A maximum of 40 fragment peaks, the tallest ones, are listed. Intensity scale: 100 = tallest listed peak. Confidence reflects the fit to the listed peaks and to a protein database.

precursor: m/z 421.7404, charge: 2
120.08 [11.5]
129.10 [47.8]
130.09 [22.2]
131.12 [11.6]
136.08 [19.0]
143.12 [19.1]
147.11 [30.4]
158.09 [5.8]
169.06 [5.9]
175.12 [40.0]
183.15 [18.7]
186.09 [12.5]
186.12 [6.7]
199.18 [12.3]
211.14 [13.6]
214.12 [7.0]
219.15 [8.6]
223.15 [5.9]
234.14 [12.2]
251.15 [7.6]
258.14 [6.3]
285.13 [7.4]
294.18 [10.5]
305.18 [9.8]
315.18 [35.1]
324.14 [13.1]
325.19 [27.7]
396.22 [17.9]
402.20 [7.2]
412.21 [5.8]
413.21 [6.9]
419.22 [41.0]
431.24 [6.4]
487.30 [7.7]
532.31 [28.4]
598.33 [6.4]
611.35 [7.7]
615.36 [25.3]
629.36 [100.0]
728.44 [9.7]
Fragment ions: y6 = 629.36 | y1-H2O = 129.10 | y4 = 419.22 | y6(2+) = 315.18 | y1 = 147.11 | y5 = 532.31 | internal PLN = 325.19 | y1-NH3 = 130.09 | internal PL-CO = 183.15 | internal PLNA = 396.22 | internal PL = 211.14 | internal NA = 186.09 | y2 = 234.14 | y3 = 305.18 | y6-H2O = 611.35 | y4-NH3 = 402.20 | b2 = 214.12 | a2 = 186.12 | y5-NH3(2+) = 258.14 | internal NA-CO = 158.09
Proposed sequence: [Carbamyl]-AVPLNASK (prob. 0.99)
Chemical formula: C36H63N11O12; Species: Homo sapiens

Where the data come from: The biological material was derived from Homo sapiens. The sample: clinical group: histologically normal; time: adult; material: CD4+ T cells; extract: basic reversed-phase peptide fractionation; method: basic reversed-phase fractionation, LTQ Orbitrap Elite; fraction: 18. Digestion was done with trypsin. Precursor fragmentation: HCD.